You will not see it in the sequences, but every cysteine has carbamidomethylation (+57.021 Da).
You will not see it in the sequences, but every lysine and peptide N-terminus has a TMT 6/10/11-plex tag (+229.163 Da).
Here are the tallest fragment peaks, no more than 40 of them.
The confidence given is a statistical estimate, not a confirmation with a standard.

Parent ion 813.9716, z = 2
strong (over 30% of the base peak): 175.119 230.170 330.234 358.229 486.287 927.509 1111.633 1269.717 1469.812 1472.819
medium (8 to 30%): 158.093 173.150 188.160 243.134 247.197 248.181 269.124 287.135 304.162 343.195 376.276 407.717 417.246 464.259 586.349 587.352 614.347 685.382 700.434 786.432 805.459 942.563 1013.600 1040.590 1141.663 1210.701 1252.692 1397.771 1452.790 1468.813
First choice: QQQAELLAVIER, 99%
Theoretical neutral mass: 1625.9304 Da
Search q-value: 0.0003
Species: Homo sapiens
Observed mass: 1625.929 Da
Order taken from the database: E5-L6
Peak labels:
158.093  y1-17
175.119  y1
230.170  intact tag
243.134  internal-EL
287.135  y2-17
304.162  y2
330.234  a1
358.229  b1
417.246  y3
486.287  b2
586.349  a3
587.352  y5
614.347  b3
685.382  b4
700.434  y6
805.459  prec-17^2+
927.509  b6
942.563  y8
1013.600  y9
1040.590  b7
1111.633  b8
1141.663  y10
1210.701  b9
1252.692  y11-17
1269.717  y11

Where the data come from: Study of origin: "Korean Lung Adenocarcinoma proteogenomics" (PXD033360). The sample is from Homo sapiens. Sample details: material: lung tissue; clinical group: never-smoker lung adenocarcinoma without EGFR or ALK alteration; extract: tryptic peptides, high-pH reversed-phase fraction, global proteome; fraction: 6. Digestion protease: trypsin. Instrument and fragmentation method: Q Exactive, HCD.